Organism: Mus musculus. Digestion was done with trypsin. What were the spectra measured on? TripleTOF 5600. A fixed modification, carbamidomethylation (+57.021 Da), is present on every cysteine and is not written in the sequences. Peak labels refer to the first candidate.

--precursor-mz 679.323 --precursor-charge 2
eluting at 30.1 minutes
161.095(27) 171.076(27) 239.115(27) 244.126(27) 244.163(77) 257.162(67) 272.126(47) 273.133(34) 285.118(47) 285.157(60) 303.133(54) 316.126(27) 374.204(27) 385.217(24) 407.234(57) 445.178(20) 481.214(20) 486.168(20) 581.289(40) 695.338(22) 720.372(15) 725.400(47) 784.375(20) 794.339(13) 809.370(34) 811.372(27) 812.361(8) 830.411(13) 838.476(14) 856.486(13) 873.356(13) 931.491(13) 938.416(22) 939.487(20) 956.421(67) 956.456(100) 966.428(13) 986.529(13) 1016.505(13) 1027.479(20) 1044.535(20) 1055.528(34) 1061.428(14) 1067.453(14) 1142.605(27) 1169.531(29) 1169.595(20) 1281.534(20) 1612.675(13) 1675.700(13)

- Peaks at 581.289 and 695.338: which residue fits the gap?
  Spacing 114.049 -> asparagine (N), residue mass 114.043.

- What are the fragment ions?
  y2 (244.163), y3 (407.234), y5 (581.289), y6 (695.338), y7 (809.370), y8 (956.456), y9 (1055.528), b3 (303.133), b2-H2O (171.076), b3-H2O (285.118), a2 (161.095), internal NNS (316.126)

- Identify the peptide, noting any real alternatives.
  STNVFNNSSYPK (confidence 99%)

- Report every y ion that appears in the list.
  y2, y3, y5, y6, y7, y8 and y9.